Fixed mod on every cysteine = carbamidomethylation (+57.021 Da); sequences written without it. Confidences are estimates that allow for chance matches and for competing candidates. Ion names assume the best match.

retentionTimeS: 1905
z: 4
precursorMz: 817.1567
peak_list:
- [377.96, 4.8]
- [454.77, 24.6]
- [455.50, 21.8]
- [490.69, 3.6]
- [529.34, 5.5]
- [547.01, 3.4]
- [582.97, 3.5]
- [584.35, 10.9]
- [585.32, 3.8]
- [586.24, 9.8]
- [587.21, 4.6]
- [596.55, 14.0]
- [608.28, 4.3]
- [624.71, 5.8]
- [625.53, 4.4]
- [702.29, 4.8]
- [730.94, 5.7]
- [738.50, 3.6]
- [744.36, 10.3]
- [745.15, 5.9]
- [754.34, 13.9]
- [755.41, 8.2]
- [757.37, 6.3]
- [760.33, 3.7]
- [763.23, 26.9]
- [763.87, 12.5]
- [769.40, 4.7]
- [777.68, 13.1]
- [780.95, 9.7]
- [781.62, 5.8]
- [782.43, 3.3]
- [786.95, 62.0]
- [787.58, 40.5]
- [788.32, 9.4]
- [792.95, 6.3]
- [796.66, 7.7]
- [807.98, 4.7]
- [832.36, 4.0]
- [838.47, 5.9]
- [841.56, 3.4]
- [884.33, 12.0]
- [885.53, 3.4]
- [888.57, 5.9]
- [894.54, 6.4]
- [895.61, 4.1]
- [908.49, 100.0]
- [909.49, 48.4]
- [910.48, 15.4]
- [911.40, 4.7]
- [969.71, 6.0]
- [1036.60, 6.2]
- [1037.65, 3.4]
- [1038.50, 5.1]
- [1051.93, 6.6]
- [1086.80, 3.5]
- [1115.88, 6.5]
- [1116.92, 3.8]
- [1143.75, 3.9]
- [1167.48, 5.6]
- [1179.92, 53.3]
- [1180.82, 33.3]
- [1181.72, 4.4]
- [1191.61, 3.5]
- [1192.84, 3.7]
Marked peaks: y10(2+) (454.77); y5 (529.34); b6 (584.35); b6 isotope (585.32); y6 (586.24); y6 isotope (587.21); b13(2+) (596.55); b25(3+) (744.36); y8 or b8 (754.34); b26(3+) (763.23); b27(3+) (786.95); y10 (908.49); y10 isotope (909.49); y12 (1036.60); y12 isotope (1037.65); b27(2+) (1179.92); b13 (1191.61)
Peptide: AGERGLP[Oxidation]GPP[Oxidation]GAVGPAGKDGEAGAQGAPGPAGPAGER - 25%; alternatively AGERGLPGP[Oxidation]P[Oxidation]GAVGPAGKDGEAGAQGAPGPAGPAGER - 5%
Positional isomers that this scan does not fully resolve.

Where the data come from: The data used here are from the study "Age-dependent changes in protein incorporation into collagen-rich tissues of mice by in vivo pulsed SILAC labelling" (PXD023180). The sample material stems from Mus musculus. Conditions of this sample: treatment: pulsed SILAC heavy lysine diet. The protease here was trypsin. The data were collected using CID fragmentation. Low-resolution MS/MS; allow 0.5 m/z on fragment masses.